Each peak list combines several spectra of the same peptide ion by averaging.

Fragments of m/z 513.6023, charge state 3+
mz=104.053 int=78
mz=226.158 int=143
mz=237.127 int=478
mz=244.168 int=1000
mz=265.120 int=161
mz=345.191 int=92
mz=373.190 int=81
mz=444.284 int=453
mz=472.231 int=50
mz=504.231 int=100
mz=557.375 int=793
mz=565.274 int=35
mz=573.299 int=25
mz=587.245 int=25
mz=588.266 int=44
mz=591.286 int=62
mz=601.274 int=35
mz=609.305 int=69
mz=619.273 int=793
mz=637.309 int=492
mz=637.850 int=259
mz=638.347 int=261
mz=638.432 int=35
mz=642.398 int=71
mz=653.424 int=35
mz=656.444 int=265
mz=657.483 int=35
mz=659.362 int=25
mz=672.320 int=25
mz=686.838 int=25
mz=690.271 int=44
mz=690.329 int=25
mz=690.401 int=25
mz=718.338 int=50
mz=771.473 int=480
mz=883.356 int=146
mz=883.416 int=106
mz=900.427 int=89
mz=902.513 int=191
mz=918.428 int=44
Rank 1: TYPAGFMDVISIPK - very strong, 99%
Modified residues: none | Chemical formula: C72H111N15O20S | Calculated monoisotopic mass: 1537.7851 Da | Matched intensity: 76% | Backbone bonds with an ion: 7 of 13 | Source protein: Small ribosomal subunit protein eS4 (RPS4, O22424) | Position in protein: 81-94 | Order not shown by the fragments: T1-Y2, P3-F6, S11-I12, P13-K14
Peak labels:
| m/z | ion |
|---|---|
| 104.053 | immonium M |
| 226.158 | y2-H2O |
| 237.127 | a2 |
| 244.168 | y2 |
| 265.120 | b2 |
| 373.190 | internal PAGF |
| 444.284 | y4 |
| 472.231 | b5-H2O |
| 504.231 | internal PAGFM |
| 557.375 | y5 |
| 609.305 | a6 |
| 637.309 | b6 |
| 637.850 | y12(2+) |
| 638.347 | y12(2+) 13C |
| 638.432 | y6-H2O |
| 656.444 | y6 |
| 771.473 | y7 |
| 883.356 | b8 |
| 902.513 | y8 |

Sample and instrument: Sample origin: Zea mays. The fragmentation method was CID.